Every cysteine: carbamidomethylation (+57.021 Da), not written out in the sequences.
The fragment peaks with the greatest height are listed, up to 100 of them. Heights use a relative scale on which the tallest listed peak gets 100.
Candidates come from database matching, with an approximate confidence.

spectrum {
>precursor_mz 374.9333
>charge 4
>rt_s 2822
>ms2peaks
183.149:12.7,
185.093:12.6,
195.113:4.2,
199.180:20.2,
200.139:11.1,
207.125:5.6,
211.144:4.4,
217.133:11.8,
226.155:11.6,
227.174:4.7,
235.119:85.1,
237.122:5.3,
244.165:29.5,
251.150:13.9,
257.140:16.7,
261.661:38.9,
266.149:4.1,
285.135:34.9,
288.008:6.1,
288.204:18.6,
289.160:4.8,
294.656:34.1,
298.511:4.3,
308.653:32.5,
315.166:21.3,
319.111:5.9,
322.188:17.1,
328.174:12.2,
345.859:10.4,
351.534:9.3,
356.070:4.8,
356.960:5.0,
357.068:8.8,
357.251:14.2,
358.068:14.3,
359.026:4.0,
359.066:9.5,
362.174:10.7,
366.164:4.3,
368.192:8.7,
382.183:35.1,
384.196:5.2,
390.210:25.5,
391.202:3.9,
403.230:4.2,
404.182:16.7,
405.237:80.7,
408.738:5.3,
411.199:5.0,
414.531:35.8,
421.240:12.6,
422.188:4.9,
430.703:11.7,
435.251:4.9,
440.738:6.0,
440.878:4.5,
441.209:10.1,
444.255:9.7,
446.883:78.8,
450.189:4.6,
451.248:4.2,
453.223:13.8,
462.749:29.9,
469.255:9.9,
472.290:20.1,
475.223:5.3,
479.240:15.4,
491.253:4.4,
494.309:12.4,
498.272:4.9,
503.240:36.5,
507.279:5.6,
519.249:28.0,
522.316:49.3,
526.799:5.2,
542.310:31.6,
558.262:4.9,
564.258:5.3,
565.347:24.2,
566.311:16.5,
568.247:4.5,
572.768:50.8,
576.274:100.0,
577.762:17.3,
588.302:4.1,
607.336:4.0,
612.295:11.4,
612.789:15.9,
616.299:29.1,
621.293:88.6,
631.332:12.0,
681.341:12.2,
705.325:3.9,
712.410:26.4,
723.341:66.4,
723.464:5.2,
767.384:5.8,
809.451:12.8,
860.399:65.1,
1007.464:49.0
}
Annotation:
| m/z | ion |
|---|---|
| 289.160 | y2 +NR |
| 390.210 | y3 +T |
| 519.249 | y4 +Q(+0.98) |
| 576.274 | y5 +G |
| 723.341 | y6 +F |
| 362.174 | y6++ |
| 860.399 | y7 +H |
| 430.703 | y7++ |
| 1007.464 | y8 +F |
| 572.768 | y9++ +H |
| 382.183 | y9+++ |
| 621.293 | y10++ +P |
| 414.531 | y10+++ |
| 446.883 | y11+++ +P |
| 558.262 | y5-H2O |
| 705.325 | y6-H2O |
| 422.188 | y7-NH3++ |
| 564.258 | y9-NH3++ |
| 266.149 | internal-APP |
| 479.240 | internal-PPHF |
| 616.299 | internal-PPHFH |
Top hit: SAPPHFHFGQ(+0.98)TNR
Confidence in the match: 98%
Formula: C67H93N21O19
Theoretical neutral mass: 1495.6957 Da
Mass error: +5.6 ppm
Explained intensity: 38%
Protein: Elongation factor 1-gamma (EEF1G, P26641)
Protein positions: 33-45
Measured neutral mass: 1495.704 Da

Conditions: The origin of the sample is Homo sapiens. Sample details: run type: fraction series; material: cell lysate tryptic digest; method: 2D SCX-RP UHPLC-MS/MS, long gradients; fraction: SCX 500 mM salt step. Fragmentation mode: HCD.